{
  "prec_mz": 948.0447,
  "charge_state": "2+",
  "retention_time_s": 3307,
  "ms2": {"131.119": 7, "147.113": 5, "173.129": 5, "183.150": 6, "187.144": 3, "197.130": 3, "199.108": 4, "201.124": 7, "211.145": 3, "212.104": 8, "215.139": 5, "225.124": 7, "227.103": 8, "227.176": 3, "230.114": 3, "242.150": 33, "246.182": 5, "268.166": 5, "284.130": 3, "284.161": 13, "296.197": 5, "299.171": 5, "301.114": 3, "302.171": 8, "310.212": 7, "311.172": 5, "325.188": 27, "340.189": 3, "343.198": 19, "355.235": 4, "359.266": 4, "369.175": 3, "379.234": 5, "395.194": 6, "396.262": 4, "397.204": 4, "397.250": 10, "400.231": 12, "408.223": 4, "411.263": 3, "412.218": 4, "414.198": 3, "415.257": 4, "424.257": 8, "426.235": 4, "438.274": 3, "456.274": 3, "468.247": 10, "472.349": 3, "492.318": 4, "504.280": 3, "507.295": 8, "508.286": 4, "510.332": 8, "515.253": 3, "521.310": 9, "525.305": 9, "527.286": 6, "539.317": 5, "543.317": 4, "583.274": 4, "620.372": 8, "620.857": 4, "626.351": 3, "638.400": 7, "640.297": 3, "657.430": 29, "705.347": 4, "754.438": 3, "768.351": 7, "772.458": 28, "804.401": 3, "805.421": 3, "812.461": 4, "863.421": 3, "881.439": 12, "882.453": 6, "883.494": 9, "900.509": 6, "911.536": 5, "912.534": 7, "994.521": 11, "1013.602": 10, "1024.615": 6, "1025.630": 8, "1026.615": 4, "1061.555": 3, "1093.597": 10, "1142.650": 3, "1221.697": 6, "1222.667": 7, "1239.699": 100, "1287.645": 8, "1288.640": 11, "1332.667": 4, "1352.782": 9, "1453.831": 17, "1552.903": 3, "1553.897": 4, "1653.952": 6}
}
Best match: LQTVTLPELQDGQILVK (very strong)
Monoisotopic mass: 1894.0775 Da
Cleavages seen: 14 of 16
Taxon: Gibberella zeae
Observed mass: 1894.075 Da
Order not shown by the fragments: L1-Q2, G12-Q13
Peak assignments:
147.113: y1
173.129: internal TV-CO
183.150: internal LP-CO
187.144: internal TL-CO
197.130: internal TL-H2O
199.108: internal PE-CO
201.124: internal TV
211.145: internal LP
212.104: internal QT-H2O
215.139: internal TL
225.124: b2-NH3
227.103: internal PE
227.176: internal IL
230.114: internal QT
242.150: b2
246.182: y2
284.161: internal TVT-H2O
299.171: internal GQI
301.114: internal QDG
302.171: internal TVT
325.188: b3-H2O
340.189: internal LPE
343.198: b3
355.235: internal QIL
359.266: y3
411.263: internal VTLP
414.198: internal LQDG
415.257: internal TVTL
424.257: b4-H2O
468.247: internal PELQ
472.349: y4
525.305: b5-H2O
543.317: b5
583.274: internal PELQD
640.297: internal PELQDG
657.430: y6
772.458: y7
883.494: y8-NH3
900.509: y8
1013.602: y9
1142.650: y10
1221.697: y11-H2O
1222.667: y11-NH3
1239.699: y11
1352.782: y12
1453.831: y13
1552.903: y14
1553.897: y14 13C
1653.952: y15

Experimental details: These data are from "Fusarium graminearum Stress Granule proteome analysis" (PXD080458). Sample source (organism): Fusarium graminearum. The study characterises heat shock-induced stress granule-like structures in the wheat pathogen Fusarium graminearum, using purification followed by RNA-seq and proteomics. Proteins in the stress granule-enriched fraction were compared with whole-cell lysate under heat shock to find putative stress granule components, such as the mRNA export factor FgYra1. The sample: extract: stress granule-enriched fraction. Protease: trypsin. Acquired on Q Exactive.